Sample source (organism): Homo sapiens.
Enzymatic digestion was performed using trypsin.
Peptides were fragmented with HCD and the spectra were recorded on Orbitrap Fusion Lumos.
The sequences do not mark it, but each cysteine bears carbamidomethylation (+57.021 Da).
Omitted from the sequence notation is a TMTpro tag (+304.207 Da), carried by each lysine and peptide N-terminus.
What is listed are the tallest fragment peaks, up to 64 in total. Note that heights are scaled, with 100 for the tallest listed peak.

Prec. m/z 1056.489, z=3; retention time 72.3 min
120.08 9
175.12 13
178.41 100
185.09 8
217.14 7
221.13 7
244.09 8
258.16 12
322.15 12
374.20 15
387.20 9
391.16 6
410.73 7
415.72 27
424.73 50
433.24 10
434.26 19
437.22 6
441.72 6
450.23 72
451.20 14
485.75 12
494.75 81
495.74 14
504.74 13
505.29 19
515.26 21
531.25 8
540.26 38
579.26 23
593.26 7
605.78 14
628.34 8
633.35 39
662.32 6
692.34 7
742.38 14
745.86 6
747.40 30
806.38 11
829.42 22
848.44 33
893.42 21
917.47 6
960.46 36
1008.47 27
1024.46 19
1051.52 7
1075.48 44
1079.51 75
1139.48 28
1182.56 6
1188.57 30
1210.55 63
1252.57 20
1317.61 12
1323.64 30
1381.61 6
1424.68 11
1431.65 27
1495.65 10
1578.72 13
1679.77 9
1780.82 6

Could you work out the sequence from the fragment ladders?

With m/z 1056.489 and charge 3+, the precursor has a neutral mass of 3166.445 Da.

y series, read from the C-terminus, beginning at water plus a proton (19.018):
y1 175.12: +156.10 = R
y2 322.15: +147.03 = M(+15.99)
y3 451.20: +129.05 = E
y4 579.26: +128.06 = Q
y5 692.34: +113.08 = L/I
y6 806.38: +114.04 = N
y7 893.42: +87.04 = S
y8 1024.46: +131.04 = M
y9 1139.48: +115.02 = D
y10 1252.57: +113.09 = L/I
y11 1381.61: +129.04 = E
y12 1495.65: +114.04 = N
Subtracting the last y ion from MH+: 1671.80 = an unassigned stretch

The b series goes from the N-terminus, and its starting value is a proton (1.007):
b1 434.26: +433.25 = E with the terminal +304.21
b2 505.29: +71.03 = A
b3 633.35: +128.06 = Q
b4 747.40: +114.05 = N
b5 848.44: +101.04 = T
b6 1008.47: +160.03 = C(+57.02)
b7 1079.51: +71.04 = A
b8 1210.55: +131.04 = M
b9 1323.64: +113.09 = L/I
b10 1424.68: +101.04 = T

The complement of y 1495.65 lies 248.13 from b 1424.68: a mass that would fit F + T

Sequence with mass gaps: EAQNTCAMLT(248.13 Da)NELDMSNLQEM[+15.9949]R. Each L may be isoleucine.

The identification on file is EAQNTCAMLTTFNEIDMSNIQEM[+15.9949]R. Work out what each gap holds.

248.13: TF, 248.116 by calculation
Peptide mass: 3166.436 Da (calculated).

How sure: firm
Peak assignments: {"120.08": "imm. F", "175.12": "y1", "258.16": "y2-CH4SO", "322.15": "y2", "387.20": "y3-CH4SO", "391.16": "internal-FNE", "434.26": "b1", "451.20": "y3", "505.29": "b2", "515.26": "y4-CH4SO", "579.26": "y4", "628.34": "y5-CH4SO", "633.35": "b3", "692.34": "y5", "742.38": "y6-CH4SO", "747.40": "b4", "806.38": "y6", "829.42": "y7-CH4SO", "848.44": "b5", "893.42": "y7", "960.46": "y8-CH4SO", "1008.47": "b6", "1024.46": "y8", "1051.52": "a7", "1075.48": "y9-CH4SO", "1079.51": "b7", "1139.48": "y9", "1182.56": "a8", "1188.57": "y10-CH4SO", "1210.55": "b8", "1252.57": "y10", "1317.61": "y11-CH4SO", "1323.64": "b9", "1381.61": "y11", "1424.68": "b10", "1431.65": "y12-CH4SO", "1495.65": "y12", "1578.72": "y13-CH4SO", "1679.77": "y14-CH4SO", "1780.82": "y15-CH4SO"}